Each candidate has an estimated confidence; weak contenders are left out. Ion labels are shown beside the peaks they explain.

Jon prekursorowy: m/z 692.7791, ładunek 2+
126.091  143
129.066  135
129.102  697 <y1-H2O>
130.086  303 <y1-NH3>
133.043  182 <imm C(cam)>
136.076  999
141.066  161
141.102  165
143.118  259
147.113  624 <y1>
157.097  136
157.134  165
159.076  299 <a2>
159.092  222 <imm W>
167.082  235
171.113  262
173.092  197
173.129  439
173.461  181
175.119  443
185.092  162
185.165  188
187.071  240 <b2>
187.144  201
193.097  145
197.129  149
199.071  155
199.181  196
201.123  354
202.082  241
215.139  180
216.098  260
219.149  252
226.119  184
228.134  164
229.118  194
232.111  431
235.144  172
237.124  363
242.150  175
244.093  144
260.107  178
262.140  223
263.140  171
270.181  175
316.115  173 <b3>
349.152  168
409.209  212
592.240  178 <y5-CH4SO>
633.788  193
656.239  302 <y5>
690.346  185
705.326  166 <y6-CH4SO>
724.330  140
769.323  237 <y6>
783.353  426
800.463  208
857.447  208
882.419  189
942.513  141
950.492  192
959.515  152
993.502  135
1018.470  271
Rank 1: GEENWLSDM[Oxidation]C[Carbamidomethyl]K (firm)
Theoretical neutral mass: 1383.5435 Da
Intensity explained: 24%
Backbone bonds with an ion: 5 of 10
Precursor neutral mass: 1383.544 Da

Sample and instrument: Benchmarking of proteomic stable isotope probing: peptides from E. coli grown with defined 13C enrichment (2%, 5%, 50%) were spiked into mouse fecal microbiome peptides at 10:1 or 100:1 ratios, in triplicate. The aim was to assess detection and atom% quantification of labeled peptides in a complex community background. Conditions of this sample: organism: mouse gut microbiome with Escherichia coli spike-in; material: feces peptides spiked with E. coli peptides; treatment: 13C-labeled E. coli peptide spike-in; dose: 2 atom% 13C. For digestion, trypsin was used. Instrument = Orbitrap Fusion; fragmentation = HCD.